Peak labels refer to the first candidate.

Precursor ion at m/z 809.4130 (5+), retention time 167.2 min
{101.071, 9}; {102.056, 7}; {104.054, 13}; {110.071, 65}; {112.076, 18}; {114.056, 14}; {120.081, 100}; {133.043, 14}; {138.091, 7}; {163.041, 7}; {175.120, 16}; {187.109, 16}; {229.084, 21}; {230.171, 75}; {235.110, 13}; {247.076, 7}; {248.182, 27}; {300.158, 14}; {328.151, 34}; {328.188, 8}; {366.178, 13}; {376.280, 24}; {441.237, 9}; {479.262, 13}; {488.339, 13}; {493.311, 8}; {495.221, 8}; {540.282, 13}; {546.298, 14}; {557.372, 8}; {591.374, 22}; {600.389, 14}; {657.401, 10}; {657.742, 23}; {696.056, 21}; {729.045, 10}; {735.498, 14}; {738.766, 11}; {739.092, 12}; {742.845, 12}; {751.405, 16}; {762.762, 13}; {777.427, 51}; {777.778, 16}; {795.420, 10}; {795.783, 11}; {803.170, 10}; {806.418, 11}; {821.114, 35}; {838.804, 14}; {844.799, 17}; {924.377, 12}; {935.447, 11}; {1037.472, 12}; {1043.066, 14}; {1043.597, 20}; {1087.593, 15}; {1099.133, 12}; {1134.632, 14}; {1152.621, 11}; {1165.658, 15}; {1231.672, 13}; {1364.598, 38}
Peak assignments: 376.280 -> y1; 488.339 -> y4^2; 735.498 -> y6^2; 557.372 -> y8^3; 600.389 -> y9^3; 657.742 -> y11^3; 1043.597 -> y12^2; 739.092 -> y13^3; 1165.658 -> y14^2; 777.427 -> y14^3; 821.114 -> y15^3; 844.799 -> y16^3; 114.056 -> b1; 229.084 -> b2; 328.151 -> b3; 441.237 -> b4; 806.418 -> b7; 935.447 -> b8; 1364.598 -> b13; 1099.133 -> y13-H2O^2; 300.158 -> a3; 247.076 -> internal-MD; 328.188 -> internal-DVL; 366.178 -> internal-DLH; 479.262 -> internal-LDLH; 495.221 -> internal-DLHE; 102.056 -> Imm-E; 104.054 -> Imm-M; 110.071 -> Imm-H; 120.081 -> Imm-F; 230.171 -> whole tag
Candidates:
* (ac)-ADVLDLHEAGGEDFAMDEDGDESIHK(tmt)LK(tmt)EK(tmt) (99%)
PTMs: acetylation on the N-terminus, a TMT 6/10/11-plex tag on K26, a TMT 6/10/11-plex tag on K28 and a TMT 6/10/11-plex tag on K30 | Share of listed intensity explained: 63% | Bonds covered: 18 of 29 | Order not shown by the fragments: D5-H7, A9-D13, G20-D21, S23-I24, H25-K26, L27-E29

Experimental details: The sample was taken from Mus musculus. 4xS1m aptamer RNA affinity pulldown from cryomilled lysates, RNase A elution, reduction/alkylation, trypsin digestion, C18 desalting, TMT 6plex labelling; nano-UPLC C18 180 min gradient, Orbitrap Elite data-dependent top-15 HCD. Recorded for this sample: strain: C3H/10T1/2; material: cell lysate; extract: 4xS1m aptamer RNA pulldown, RNase A eluate. The proteins underwent trypsin digestion. Spectra from LTQ Orbitrap Elite, fragmentation method HCD.